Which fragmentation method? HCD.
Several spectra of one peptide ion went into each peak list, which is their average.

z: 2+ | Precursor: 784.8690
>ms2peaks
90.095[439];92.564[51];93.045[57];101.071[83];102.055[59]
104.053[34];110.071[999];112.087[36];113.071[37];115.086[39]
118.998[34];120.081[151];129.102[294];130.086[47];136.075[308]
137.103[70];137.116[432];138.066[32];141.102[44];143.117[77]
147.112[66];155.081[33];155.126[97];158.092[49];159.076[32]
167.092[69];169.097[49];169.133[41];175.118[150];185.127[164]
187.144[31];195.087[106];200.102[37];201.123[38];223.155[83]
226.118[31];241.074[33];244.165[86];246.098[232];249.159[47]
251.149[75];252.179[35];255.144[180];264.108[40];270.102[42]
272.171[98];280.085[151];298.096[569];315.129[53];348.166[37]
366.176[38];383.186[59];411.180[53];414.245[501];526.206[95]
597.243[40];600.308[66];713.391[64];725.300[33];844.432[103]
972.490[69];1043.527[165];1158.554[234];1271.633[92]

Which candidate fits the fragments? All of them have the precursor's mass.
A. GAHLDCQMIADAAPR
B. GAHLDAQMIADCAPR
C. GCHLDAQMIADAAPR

C, i.e. GCHLDAQMIADAAPR.

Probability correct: 0.99
Assigned peaks: 175.12: y1 | 272.17: y2 | 414.25: y4 | 600.31: y6 | 713.39: y7 | 844.43: y8 | 972.49: y9 | 1043.53: y10 | 1158.55: y11 | 1271.63: y12 | 298.10: b3 | 411.18: b4 | 526.21: b5 | 597.24: b6 | 725.30: b7 | 158.09: y1-NH3 | 255.14: y2-NH3 | 280.09: b3-H2O | 270.10: a3 | 383.19: a4 | 141.10: int AP-CO | 169.10: int AP | 185.13: int IA | 200.10: int AQ | 223.16: int HL-CO | 241.07: int CH | 251.15: int HL | 315.13: int DAQ | 366.18: int HLD | 101.07: immonium Q | 104.05: immonium M | 110.07: immonium H | 112.09: immonium R-NH3